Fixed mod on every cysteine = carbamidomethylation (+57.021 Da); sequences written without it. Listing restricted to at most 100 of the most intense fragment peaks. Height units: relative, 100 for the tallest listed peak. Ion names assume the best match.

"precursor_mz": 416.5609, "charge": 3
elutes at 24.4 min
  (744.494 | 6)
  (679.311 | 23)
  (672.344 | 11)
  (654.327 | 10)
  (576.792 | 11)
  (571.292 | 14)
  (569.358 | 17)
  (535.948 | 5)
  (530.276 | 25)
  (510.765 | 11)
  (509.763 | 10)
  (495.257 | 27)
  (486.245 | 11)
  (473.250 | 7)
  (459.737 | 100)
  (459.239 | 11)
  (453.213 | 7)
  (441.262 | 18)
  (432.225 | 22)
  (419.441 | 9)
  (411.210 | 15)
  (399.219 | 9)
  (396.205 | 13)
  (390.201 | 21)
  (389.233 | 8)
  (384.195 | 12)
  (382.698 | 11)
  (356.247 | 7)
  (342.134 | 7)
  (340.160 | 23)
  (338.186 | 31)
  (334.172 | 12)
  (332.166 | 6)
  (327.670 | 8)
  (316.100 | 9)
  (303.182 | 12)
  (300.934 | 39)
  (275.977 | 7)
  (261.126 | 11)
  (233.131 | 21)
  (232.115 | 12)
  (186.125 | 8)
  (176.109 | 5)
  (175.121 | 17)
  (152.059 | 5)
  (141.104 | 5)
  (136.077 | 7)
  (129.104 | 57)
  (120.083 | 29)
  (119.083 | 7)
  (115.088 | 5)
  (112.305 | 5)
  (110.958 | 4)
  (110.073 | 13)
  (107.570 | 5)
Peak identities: Imm-Y at 136.077, y1 at 175.121, y2 at 338.186, y5^2 at 340.160, a3 at 356.247, b4 at 441.262, y3 at 453.213, b5 at 569.358, y5 at 679.311
Call: RNIGKPEDYR
Assignment confidence: 0.99
Molecular formula: C53H86N18O17; Calculated monoisotopic mass: 1246.6418 Da; Observed mass: 1246.661 Da; Residues whose order the peaks leave open: R1-G4, P6-E7

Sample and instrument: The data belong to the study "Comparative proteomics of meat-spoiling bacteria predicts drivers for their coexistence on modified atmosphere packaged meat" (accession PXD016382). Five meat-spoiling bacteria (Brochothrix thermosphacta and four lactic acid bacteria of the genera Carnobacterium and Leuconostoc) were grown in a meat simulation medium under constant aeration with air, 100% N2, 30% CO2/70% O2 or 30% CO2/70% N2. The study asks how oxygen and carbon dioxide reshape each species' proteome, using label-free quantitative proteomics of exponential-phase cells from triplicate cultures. Conditions of this sample: material: bacterial cells; medium: meat simulation medium; time: exponential growth phase. Proteolysis was carried out with trypsin. These are HCD spectra acquired on Q Exactive HF-X.